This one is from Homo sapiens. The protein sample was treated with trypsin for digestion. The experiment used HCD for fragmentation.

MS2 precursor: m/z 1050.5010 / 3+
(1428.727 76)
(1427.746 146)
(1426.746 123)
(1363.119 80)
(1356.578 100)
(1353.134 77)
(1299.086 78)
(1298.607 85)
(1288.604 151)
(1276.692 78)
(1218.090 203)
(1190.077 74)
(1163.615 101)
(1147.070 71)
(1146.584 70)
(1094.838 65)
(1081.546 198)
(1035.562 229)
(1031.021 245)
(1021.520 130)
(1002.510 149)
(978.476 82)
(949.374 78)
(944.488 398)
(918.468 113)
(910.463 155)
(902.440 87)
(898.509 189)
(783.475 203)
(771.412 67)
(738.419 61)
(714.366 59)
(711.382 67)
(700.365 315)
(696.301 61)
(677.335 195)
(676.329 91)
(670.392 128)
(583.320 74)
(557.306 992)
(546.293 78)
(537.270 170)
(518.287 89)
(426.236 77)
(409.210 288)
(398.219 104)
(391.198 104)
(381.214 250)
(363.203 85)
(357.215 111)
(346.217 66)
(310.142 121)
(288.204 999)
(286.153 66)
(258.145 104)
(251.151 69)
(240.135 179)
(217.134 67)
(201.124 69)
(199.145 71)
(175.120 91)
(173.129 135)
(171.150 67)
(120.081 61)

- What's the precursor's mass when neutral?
  That works out to 3148.481 Da: (m/z − 1.00728) × 3.

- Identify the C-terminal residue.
  Arginine, R.

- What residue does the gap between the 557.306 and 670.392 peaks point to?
  The separation is 113.086, consistent with leucine or isoleucine (L/I) at residue mass 113.084.

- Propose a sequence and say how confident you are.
  EPTVQC[Carbamidomethyl]GSETGPSPEWMLQHDLIPGDLR
Confidence in the match: 90%
Could also be: none close

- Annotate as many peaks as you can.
  y1 +R 175.12; y2 +L 288.20; y5 +PGD 557.31; y6 +I 670.39; y7 +L 783.48; y8 +D 898.51; y9 +H 1035.56; y9++ 518.29; y10 +Q 1163.62; y11 +L 1276.69; y15++ 910.46; y17++ +PS 1002.51; y18++ +G 1031.02; y19++ +T 1081.55; y22++ +GSE 1218.09; y10-NH3 1146.58; y24-H2O++ 1353.13; b3-H2O 310.14; b4-H2O 409.21; b5-H2O 537.27; int TV-CO 173.13; int TV 201.12; int PTVQ 426.24

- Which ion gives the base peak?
  The peak at m/z 288.204 belongs to y2, i.e. the last 2 residues (LR), charge 1+.

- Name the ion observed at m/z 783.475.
  For m/z 783.475, the assignment is y7: the last 7 residues (LIPGDLR), charge 1+.

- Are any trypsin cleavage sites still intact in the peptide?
  No missed cleavages.